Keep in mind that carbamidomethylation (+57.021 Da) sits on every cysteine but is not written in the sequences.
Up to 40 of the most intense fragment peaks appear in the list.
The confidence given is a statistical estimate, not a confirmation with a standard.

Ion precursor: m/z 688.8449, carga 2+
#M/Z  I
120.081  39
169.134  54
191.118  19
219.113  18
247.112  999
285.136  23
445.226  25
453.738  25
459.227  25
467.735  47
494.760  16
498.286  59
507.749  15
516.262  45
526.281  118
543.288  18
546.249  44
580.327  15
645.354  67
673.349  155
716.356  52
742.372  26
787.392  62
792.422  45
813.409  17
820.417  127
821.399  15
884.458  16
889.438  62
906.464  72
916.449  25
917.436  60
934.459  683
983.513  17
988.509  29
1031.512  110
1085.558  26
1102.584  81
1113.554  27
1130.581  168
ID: FAGLHFFNPVPM, near certain
Theoretical neutral mass: 1375.6747 Da | Bond coverage: 7 of 11 | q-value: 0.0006 | Source protein: Hydroxyacyl-coenzyme A dehydrogenase, mitochondrial (Hadh, Q61425) | Protein positions: 166-177 | Observed mass: 1375.675 Da
Fragment assignments:
120.08: immonium F
191.12: a2
219.11: b2
247.11: y2
285.14: int HF
467.74: b8 2+
498.29: a5
507.75: b9-NH3 2+
516.26: b9 2+
526.28: b5
546.25: int HFFN
645.35: a6
673.35: b6
792.42: a7
820.42: b7
906.46: a8
916.45: b8-H2O
917.44: b8-NH3
934.46: b8
1031.51: b9
1102.58: a10
1113.55: b10-NH3
1130.58: b10

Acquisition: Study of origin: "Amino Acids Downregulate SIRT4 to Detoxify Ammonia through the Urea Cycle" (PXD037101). Species: Mus musculus. Experimental condition: material: liver; extract: carbamyl-lysine peptide immunoenrichment. The protein sample was treated with trypsin for digestion. Instrument and fragmentation method: Orbitrap Fusion Lumos, HCD.